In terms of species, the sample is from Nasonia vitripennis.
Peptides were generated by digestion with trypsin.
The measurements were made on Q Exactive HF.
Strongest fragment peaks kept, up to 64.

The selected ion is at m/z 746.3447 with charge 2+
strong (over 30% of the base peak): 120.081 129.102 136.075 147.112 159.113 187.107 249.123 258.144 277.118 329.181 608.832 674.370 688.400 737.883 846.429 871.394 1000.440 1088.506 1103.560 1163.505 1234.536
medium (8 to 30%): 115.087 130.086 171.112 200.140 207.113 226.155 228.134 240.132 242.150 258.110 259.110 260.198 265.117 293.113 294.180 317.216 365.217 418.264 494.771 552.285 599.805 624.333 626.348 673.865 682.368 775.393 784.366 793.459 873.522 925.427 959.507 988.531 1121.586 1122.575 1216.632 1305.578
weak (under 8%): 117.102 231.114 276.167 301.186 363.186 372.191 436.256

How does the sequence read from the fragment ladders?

The precursor ion at m/z 746.3447 carries charge 2+, so its neutral mass is 1490.675 Da.

y series, reading in from the C-terminus, initial value water plus a proton (19.018):
y1 147.112: +128.094 = K
y2 294.180: +147.068 = F
y3 365.217: +71.037 = A
y4 436.256: +71.039 = A
y6 624.333: +188.077 = a gap (could be G + M, or S + T, in either order)
y7 784.366: +160.033 = C(+57.02)
y8 871.394: +87.028 = S
y9 1000.440: +129.046 = E
y10 1163.505: +163.065 = Y
y11 1234.536: +71.031 = A
y12 1305.578: +71.042 = A
Final y -> MH+: 186.10 = a gap (could be S + V, in either order)

The b series goes from the N-terminus, and its starting value is a proton (1.007):
b2 187.107: +186.100 = a gap (could be S + V, in either order)
b3 258.144: +71.037 = A
b4 329.181: +71.037 = A

These singly charged ions give only part of the sequence: {186.100}AAYESC(+57.02){188.077}AAFK.

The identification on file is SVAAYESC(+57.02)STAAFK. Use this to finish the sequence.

The gap of 186.100 is SV, calculated 186.100.
The gap of 188.077 is ST, calculated 188.080.
The whole peptide comes to 1490.671 Da, against 1490.675 measured.

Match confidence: secure
Ions assigned: 120.081 (imm. F); 129.102 (y1-H2O); 130.086 (y1-NH3); 136.075 (imm. Y); 147.112 (y1); 159.113 (a2); 171.112 (int. VA); 187.107 (b2); 240.132 (b3-H2O); 242.150 (int. VAA); 258.144 (b3); 265.117 (int. YE-CO); 293.113 (int. YE); 294.180 (y2); 301.186 (a4); 329.181 (b4); 365.217 (y3); 436.256 (y4); 624.333 (y6); 784.366 (y7); 871.394 (y8); 1000.440 (y9); 1163.505 (y10); 1234.536 (y11); 1305.578 (y12)
Probable co-eluting peptide: EFLDDGKGNVTGIK (2+), giving 260.198 (y2); 277.118 (b2); 317.216 (y3); 418.264 (y4); 688.400 (y7); 1103.560 (y11)